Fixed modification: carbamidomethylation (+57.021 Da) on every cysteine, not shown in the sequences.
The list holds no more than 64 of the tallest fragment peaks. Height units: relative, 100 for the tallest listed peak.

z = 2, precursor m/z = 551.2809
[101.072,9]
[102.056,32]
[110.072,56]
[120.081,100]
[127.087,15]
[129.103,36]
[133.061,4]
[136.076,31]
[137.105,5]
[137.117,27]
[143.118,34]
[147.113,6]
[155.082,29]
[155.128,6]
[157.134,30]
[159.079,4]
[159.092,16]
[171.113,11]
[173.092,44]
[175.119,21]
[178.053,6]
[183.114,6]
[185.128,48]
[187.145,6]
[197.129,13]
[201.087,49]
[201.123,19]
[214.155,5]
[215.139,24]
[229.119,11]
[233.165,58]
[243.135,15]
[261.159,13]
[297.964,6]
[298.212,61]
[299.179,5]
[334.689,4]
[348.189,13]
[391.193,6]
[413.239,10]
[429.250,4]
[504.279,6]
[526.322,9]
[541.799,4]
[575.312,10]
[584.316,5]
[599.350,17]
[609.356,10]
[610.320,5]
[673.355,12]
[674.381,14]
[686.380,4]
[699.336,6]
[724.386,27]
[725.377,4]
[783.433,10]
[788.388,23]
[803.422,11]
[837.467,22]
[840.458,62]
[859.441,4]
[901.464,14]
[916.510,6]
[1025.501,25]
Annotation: 185.128 is y1+ | 298.212 is y2+ | 413.239 is y3+ | 526.322 is y4+ | 673.355 is y5+ | 788.388 is y6+ | 901.464 is y7+ | 201.087 is b2+ | 609.356 is y5-CH4SO+ | 724.386 is y6-CH4SO+ | 837.467 is y7-CH4SO+ | 173.092 is a2+ | 102.056 is Imm-E
Candidate sequences:
1. AEIDM(+15.99)LDIR(+10.01) | 99%
Monoisotopic mass: 1100.5411 Da
Mass error: +5.5 ppm
Backbone bonds with an ion: 7 of 8
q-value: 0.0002
Order taken from the database: A1-E2

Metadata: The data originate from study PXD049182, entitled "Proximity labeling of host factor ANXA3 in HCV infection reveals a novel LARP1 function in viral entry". SILAC-labeled Huh7.5 cells, biotin labeling, streptavidin pull-down of mixed light/heavy lysates, SDS-PAGE and in-gel trypsin digestion; nanoAcquity C18 60 min gradient, Q Exactive DDA top15 HCD. Sample details: organism: Homo sapiens; hepatitis C virus; strain: Huh7.5; material: cell lysate streptavidin pull-down; extract: biotinylated proteins, streptavidin enrichment, in-gel trypsin digest. Protease for the digest: trypsin. How were the spectra acquired? On Q Exactive, using HCD.